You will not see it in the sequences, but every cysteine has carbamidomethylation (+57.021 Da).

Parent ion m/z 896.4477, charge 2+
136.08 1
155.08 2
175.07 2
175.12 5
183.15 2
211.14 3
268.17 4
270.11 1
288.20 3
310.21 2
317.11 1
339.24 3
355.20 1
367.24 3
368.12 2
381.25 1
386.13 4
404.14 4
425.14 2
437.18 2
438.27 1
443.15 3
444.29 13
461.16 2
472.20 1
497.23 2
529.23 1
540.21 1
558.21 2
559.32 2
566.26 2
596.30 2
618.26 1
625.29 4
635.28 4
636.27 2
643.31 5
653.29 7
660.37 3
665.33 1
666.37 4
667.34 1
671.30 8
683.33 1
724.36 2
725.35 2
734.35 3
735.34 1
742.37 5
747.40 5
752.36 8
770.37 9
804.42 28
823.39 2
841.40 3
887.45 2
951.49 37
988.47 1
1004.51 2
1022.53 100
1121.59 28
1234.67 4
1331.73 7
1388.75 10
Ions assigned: 175.12 -> y1 +R; 288.20 -> y2 +I; 444.29 -> y4 +GV; 559.32 -> y5 +D; 660.37 -> y6 +T; 747.40 -> y7 +S; 804.42 -> y8 +G; 951.49 -> y9 +F; 1022.53 -> y10 +A; 1121.59 -> y11 +V; 1234.67 -> y12 +L; 1331.73 -> y13 +P; 666.37 -> y13++; 1388.75 -> y14 +G; 175.07 -> b2 +SS; 404.14 -> b5 +GGD; 461.16 -> b6 +G; 558.21 -> b7 +P; 671.30 -> b8 +L; 770.37 -> b9 +V; 841.40 -> b10 +A; 988.47 -> b11 +F; 1004.51 -> y10-H2O; 386.13 -> b5-H2O; 443.15 -> b6-H2O; 540.21 -> b7-H2O; 653.29 -> b8-H2O; 752.36 -> b9-H2O; 823.39 -> b10-H2O; 643.31 -> a8; 742.37 -> a9; 155.08 -> internal GP; 183.15 -> internal PL-CO; 211.14 -> internal PL; 268.17 -> internal GPL; 270.11 -> internal DGP; 310.21 -> internal PLV; 317.11 -> internal SGGD; 367.24 -> internal GPLV; 381.25 -> internal PLVA
Rank 1: SSGGDGPLVAFGSTDGVIR (0.99)
Modified residues: none | Chemical formula: C76H122N22O28 | Mass error: +0.5 ppm | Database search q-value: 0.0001 | Precursor neutral mass: 1790.881 Da | Stretches of unproven order: G3-D5, G16-V17

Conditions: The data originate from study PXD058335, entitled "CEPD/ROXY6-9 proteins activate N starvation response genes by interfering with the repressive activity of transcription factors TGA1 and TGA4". This one is from Arabidopsis thaliana. Recorded for this sample: strain: Col-0; material: root; treatment: biotin 150 µM, 1 h; extract: streptavidin pull-down of biotinylated proteins. Protein cleavage by trypsin. Mass spectrometer used: Q Exactive HF. Fragment m/z values are singly charged equivalents where a charge could be assigned, and as recorded otherwise.